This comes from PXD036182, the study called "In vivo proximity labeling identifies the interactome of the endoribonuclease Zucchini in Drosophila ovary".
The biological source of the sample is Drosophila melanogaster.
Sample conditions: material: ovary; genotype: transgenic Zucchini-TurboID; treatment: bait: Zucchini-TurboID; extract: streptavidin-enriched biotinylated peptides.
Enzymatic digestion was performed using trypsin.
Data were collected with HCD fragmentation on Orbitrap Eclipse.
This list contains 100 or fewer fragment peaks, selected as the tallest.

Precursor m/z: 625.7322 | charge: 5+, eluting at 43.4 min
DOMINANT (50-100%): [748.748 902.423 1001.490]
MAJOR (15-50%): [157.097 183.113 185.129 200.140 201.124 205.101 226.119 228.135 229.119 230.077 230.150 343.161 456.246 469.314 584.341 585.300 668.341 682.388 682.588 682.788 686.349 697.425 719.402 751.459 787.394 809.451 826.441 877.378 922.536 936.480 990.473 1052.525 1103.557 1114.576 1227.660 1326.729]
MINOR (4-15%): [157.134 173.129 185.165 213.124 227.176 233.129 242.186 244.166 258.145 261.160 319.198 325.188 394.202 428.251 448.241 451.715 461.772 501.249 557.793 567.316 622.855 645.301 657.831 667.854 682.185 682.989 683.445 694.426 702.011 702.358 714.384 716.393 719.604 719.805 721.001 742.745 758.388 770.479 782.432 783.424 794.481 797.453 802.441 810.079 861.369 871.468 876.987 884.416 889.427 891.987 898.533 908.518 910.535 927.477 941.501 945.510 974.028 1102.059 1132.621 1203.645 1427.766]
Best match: LDNIKIPQVTMGYSHTVLLVDTTHEATK - 99%
Formula: C138H226N36O44S; Precursor error: -0.9 ppm; Matched intensity: 56%; Cleavages seen: 22 of 27; Protein: CG9135 protein (Dmel\CG9135, Q9VMI5); Position in protein: 447-474; Organism: Drosophila melanogaster; Observed mass: 3123.625 Da; Order taken from the database: L1-D2, G12-Y13, S14-H15, A26-K28
Peak annotations: 200.140 [NI-CO internal]; 201.124 [a2+]; 226.119 [PQ internal]; 227.176 [LL internal]; 228.135 [NI internal]; 229.119 [b2+]; 230.077 [DN internal]; 230.150 [y2-H2O+]; 242.186 [IK internal]; 319.198 [y3+]; 325.188 [PQV internal]; 343.161 [b3+]; 394.202 [y7++]; 428.251 [a4+]; 448.241 [y4+]; 451.715 [y8++]; 456.246 [b4+]; 461.772 [b8++]; 469.314 [NIKI internal]; 501.249 [y9++]; 557.793 [y10++]; 567.316 [b5-NH3+]; 584.341 [b5+]; 585.300 [y5+]; 668.341 [y18+++]; 686.349 [y6+]; 697.425 [b6+]; 787.394 [y7+]; 794.481 [b7+]; 810.079 [y22+++]; 826.441 [y15++]; 884.416 [y8-H2O+]; 902.423 [y8+]; 922.536 [b8+]; 927.477 [y17-H2O++]; 936.480 [y17++]; 1001.490 [y9+]; 1052.525 [y19++]; 1102.059 [y20++]; 1114.576 [y10+]; 1227.660 [y11+]; 1326.729 [y12+]; 1427.766 [y13+]